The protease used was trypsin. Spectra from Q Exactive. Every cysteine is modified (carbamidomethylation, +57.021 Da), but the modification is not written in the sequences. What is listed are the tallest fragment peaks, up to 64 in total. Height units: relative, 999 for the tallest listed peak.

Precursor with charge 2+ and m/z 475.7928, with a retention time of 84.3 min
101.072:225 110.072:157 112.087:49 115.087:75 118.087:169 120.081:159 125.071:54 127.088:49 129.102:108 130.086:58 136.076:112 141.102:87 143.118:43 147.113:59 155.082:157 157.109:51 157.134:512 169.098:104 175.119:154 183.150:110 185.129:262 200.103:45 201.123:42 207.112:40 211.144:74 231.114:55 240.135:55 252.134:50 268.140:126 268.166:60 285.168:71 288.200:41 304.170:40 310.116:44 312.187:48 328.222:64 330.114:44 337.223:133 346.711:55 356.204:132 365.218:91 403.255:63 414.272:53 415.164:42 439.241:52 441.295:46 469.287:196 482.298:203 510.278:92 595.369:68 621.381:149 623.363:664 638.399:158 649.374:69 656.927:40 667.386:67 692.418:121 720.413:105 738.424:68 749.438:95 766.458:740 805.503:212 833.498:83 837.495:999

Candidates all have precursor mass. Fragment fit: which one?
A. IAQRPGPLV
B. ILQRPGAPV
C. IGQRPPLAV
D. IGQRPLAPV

It's A: IAQRPGPLV. b and y ion matches: 12 for A, 3 for B, 4 for C and 3 for D.

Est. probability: 0.99
Interpreted peaks: y1 +V (118.09) | y3 +PL (328.22) | y5 +PG (482.30) | y6 +R (638.40) | y7 +Q (766.46) | y8 +A (837.50) | b2 +IA (185.13) | b4 +QR (469.29) | b6 +PG (623.36) | b6(2+) (312.19) | b7 +P (720.41) | b8 +L (833.50) | y7-17 (749.44) | a2 (157.13) | a4 (441.30) | a6 (595.37) | a7 (692.42) | a8 (805.50) | int PG-28 (127.09) | int PG (155.08) | int PL-28 (183.15) | int AQ (200.10) | int PL (211.14) | int PGP (252.13) | int GPL (268.17) | int QR (285.17) | int AQR (356.20) | int PGPL (365.22) | int QRPG (439.24) | imm Q (101.07) | imm R-17 (112.09)